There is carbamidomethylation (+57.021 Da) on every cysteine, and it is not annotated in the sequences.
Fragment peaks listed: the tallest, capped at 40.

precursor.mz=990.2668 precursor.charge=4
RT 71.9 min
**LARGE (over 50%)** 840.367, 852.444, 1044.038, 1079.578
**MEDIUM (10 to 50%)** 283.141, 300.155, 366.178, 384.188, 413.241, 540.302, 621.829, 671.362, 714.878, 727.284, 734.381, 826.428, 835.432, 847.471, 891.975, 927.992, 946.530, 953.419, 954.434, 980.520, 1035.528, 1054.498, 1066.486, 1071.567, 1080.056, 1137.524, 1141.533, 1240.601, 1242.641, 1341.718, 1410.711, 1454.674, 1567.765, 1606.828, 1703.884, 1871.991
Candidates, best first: {"SGLGPKPTQGGVYVSGTTLAPGQTPPVGIVSTILCNYDR": "90%"}
Modifications: only the fixed ones; Chemical formula: C174H281N47O56S; Calculated monoisotopic mass: 3957.0306 Da; Error: +1.9 ppm; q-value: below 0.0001; Taxon: Photorhabdus laumondii; Measured neutral mass: 3957.038 Da
Matched peaks: {"727.28": "y5", "840.37": "y6", "1054.50": "y8", "1141.53": "y9", "1240.60": "y10", "1410.71": "y12", "1606.83": "y14", "1703.88": "y15", "852.44": "y15 2+", "1044.04": "y19 2+", "980.52": "b11", "1079.58": "b12", "1242.64": "b13", "621.83": "b13 2+", "1341.72": "b14", "671.36": "b14 2+", "714.88": "b15 2+", "1871.99": "b20", "1035.53": "y19-NH3 2+", "734.38": "b16-H2O 2+", "835.43": "b18-H2O 2+", "891.98": "b19-H2O 2+", "927.99": "b20-NH3 2+", "283.14": "int. PGQ", "384.19": "int. PTQG"}

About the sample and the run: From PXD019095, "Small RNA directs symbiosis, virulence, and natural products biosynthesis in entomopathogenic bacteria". Sample from Photorhabdus laumondii. Digestion of the proteins employed trypsin. Measurements were performed with Q Exactive as the instrument.